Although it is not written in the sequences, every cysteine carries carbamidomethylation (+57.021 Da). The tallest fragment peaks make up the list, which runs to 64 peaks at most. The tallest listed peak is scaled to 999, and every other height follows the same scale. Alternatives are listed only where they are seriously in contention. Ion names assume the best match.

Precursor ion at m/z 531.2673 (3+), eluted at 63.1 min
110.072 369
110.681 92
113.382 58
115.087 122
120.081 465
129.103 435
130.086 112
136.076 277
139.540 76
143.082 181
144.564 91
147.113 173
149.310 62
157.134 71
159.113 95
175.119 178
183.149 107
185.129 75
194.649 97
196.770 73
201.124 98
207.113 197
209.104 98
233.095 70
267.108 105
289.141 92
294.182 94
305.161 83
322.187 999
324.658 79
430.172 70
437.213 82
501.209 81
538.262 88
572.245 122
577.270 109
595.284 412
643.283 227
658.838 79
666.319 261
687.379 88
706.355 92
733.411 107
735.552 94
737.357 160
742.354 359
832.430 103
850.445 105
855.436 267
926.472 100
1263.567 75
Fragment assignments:
- Imm-H, 110.072
- a2, 115.087
- Imm-F, 120.081
- Imm-Y, 136.076
- b2, 143.082
- int. LA-CO, 157.134
- y1, 175.119
- int. LA, 185.129
- int. HA, 209.104
- int. EH, 267.108
- y5-H2O²⁺, 289.141
- y2-NH3, 305.161
- y2, 322.187
- y6-H2O²⁺, 324.658
- int. YEH, 430.172
- y3, 437.213
- int. AYEH, 501.209
- y4, 538.262
- b5, 572.245
- y5-H2O, 577.270
- y5, 595.284
- b6, 643.283
- y6, 666.319
- y7, 737.357
- b7, 742.354
- y8-H2O, 832.430
- y8, 850.445
- b8, 855.436
- b9, 926.472
Likeliest peptide: AAYEHAVLAAGTDFR
Reliability: 99%
Mods: none
Molecular formula: C71H106N20O22
Calculated monoisotopic mass: 1590.7791 Da
Mass error: +0.6 ppm
Share of listed intensity explained: 70%
Bonds covered: 11 of 14
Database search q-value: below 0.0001
Taxon: Dicentrarchus labrax

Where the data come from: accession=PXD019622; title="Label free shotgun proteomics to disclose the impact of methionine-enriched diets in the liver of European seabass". Species: Dicentrarchus labrax. Sample conditions: material: liver; time: 85 days of feeding. Digestion protease: trypsin. Instrument = Q Exactive.